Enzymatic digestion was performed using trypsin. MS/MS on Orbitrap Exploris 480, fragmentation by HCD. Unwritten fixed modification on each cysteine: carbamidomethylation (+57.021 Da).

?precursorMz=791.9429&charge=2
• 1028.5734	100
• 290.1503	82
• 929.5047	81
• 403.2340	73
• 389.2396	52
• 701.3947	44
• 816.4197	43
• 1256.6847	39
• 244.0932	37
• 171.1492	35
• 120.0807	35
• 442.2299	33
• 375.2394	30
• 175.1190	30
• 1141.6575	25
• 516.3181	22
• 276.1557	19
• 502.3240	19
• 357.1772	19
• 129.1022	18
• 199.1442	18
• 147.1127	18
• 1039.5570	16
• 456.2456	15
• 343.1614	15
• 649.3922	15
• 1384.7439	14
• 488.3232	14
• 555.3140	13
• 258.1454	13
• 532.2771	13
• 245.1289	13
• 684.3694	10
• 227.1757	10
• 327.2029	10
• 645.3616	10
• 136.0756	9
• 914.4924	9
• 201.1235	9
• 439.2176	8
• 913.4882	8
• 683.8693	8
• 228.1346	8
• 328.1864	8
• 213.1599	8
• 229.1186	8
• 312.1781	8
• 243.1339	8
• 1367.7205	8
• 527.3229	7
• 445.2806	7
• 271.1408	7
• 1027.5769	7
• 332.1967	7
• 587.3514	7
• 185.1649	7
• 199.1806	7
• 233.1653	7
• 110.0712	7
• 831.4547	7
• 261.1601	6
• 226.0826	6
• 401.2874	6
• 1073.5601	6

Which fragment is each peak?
[(1028.5734, "y9"), (929.5047, "y8"), (701.3947, "y6"), (816.4197, "y7"), (1256.6847, "y11"), (244.0932, "QD internal"), (171.1492, "a2"), (442.2299, "b4"), (175.1190, "y1"), (1141.6575, "y10"), (357.1772, "QDI internal"), (199.1442, "b2"), (456.2456, "VQDI internal"), (343.1614, "VQD internal"), (1384.7439, "y12"), (555.3140, "b5"), (684.3694, "y6-NH3"), (227.1757, "LL internal"), (327.2029, "b3"), (201.1235, "DI-CO internal"), (683.8693, "y12-H2O^2+"), (228.1346, "VQ internal"), (328.1864, "DIV internal"), (213.1599, "IV internal"), (229.1186, "DI internal"), (243.1339, "EL internal"), (1367.7205, "y12-NH3"), (527.3229, "a5"), (587.3514, "y5"), (185.1649, "IV-CO internal"), (199.1806, "LL-CO internal"), (401.2874, "y3")]

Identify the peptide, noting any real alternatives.
VVQDIVLDNGELLR - 99%

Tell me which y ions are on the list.
y1, y3, y5, y6, y7, y8, y9, y10, y11 and y12.

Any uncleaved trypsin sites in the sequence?
Zero missed sites.